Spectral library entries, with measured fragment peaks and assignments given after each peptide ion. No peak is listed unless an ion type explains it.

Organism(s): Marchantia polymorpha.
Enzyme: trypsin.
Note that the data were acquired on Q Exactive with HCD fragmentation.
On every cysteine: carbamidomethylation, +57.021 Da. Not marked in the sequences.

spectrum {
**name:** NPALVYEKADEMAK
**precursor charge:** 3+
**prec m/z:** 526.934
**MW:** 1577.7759
Peak m/z,I [%],assignment
102.0558,31,imm. E
129.1025,100,y1-H2O
130.0869,27,y1-NH3
136.0761,63,imm. Y
147.1135,31,y1
200.1400,32,y2-H2O
201.1252,25,y2-NH3
349.1891,19,y3
488.9167,40,y13(3+)
542.7532,92,y9(2+)
592.2864,27,y10(2+)
648.8358,16,y11(2+)
664.3006,34,y6
684.3474,24,y12(2+)
}
How sure: high

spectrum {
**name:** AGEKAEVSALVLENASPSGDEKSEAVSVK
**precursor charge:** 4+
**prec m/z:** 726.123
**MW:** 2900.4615
Peak m/z,I [%],assignment
102.0556,8,imm. E
129.1027,31,y1-H2O
130.0872,10,y1-NH3
147.1136,20,y1
185.1662,24,internal LV-CO
186.0884,20,internal NA
187.1085,24,internal VS
201.0897,9,internal AE
213.1614,20,internal LV
215.1402,23,internal LE-CO
243.1352,21,internal LE
244.0928,8,internal EN
333.2122,27,y3
377.6942,10,b8-H2O(2+)
413.2068,30,b9-H2O(2+)
422.2147,26,b9(2+)
428.2136,8,internal LENA
478.7598,47,b10(2+)
486.1866,9,internal PSGDE
503.3204,8,y5
528.2896,36,b11(2+)
666.8374,86,y13(2+)
685.3591,12,b7
710.3530,70,y14(2+)
719.3964,10,y7
741.8960,15,b15(2+)
745.8754,38,y15(2+)
754.3760,13,b8-H2O
772.3842,9,b8
802.8967,61,y16(2+)
843.4238,98,b9
858.4129,28,y17-H2O(2+)
858.8943,21,y17-NH3(2+)
867.4174,65,y17(2+)
915.4370,19,y18-NH3(2+)
923.9570,63,y18(2+)
928.5143,12,a10
956.5078,100,b10
973.4830,20,y19(2+)
1055.5790,33,b11
1332.6646,34,y13
}
How sure: high

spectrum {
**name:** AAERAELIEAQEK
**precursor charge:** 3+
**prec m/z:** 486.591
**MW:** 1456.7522
Peak m/z,I [%],assignment
101.0715,19,imm. Q
102.0556,26,imm. E
115.0872,38,a2
129.1027,88,y1-H2O
130.0869,19,y1-NH3
143.0816,27,b2
147.1131,40,y1
276.1549,19,y2
329.1451,15,internal EAQ
387.1841,15,y3-NH3
475.2513,53,y4
586.2874,24,y5-H2O
600.3143,16,a6
604.2946,91,y5
628.3065,99,b6
658.3483,19,y11(2+)
658.8469,19,y11(2+) isotope
693.8673,25,y12(2+)
713.3945,18,a7
717.3753,31,y6
741.3911,100,b7
}
How sure: high